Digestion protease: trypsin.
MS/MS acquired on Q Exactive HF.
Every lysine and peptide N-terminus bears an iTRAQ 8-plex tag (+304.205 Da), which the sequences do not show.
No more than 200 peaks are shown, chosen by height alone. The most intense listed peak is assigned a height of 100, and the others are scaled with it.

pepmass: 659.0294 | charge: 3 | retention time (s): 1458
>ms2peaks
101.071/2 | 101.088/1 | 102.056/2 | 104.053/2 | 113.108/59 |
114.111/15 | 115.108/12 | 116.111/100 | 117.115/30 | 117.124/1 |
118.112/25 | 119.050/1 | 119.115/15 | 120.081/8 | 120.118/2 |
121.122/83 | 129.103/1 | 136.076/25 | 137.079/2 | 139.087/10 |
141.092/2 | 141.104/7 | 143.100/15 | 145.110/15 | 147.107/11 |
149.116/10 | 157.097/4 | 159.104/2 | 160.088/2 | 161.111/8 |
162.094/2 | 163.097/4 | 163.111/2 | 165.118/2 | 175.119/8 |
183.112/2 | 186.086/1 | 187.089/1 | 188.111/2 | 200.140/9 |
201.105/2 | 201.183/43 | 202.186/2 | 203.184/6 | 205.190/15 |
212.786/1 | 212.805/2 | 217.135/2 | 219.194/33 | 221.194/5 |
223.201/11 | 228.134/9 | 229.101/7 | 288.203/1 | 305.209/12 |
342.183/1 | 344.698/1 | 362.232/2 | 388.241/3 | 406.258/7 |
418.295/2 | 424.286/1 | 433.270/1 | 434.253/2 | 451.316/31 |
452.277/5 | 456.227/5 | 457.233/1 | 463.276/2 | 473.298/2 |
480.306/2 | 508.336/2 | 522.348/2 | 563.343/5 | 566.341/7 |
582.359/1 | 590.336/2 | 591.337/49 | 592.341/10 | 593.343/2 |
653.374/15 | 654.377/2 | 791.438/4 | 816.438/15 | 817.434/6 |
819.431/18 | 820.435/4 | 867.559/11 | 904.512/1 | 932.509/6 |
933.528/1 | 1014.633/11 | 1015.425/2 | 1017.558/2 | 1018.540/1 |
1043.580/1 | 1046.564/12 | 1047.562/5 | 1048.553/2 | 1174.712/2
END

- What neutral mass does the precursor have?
  The m/z less the proton mass (1.00728), all multiplied by 3, is 1974.066 Da.

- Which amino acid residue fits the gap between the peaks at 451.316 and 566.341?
  A residue mass of 115.027, that of aspartate (D), matches the observed gap of 115.025.

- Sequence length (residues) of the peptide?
  12 residues in total.

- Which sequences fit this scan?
  1. TGQPMINIYSDK | 99%

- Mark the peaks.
  immonium Q (101.071); immonium M (104.053); reporter (113.108); reporter (114.111); reporter (115.108); reporter (116.111); reporter (117.115); reporter (118.112); reporter (119.115); reporter (120.118); reporter (121.122); immonium Y (136.076); immonium Y isotope (137.079); tag ion (305.209); int PMI (342.183); b1 (406.258); y1 (451.316); int PMIN (456.227); int PMIN isotope (457.233); b2 (463.276); a3 (563.343); y2 (566.341); b3 (591.337); b3 isotope (592.341); b3 2nd isotope (593.343); y3 (653.374); y3 isotope (654.377); a5 (791.438); y4 (816.438); y4 isotope (817.434); b5 (819.431); b5 isotope (820.435); b6 (932.509); b7 (1046.564); b7 isotope (1047.562)

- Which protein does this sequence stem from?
  RNA-binding protein FUS-like (A0A3Q1G7K5), residues 253 to 264.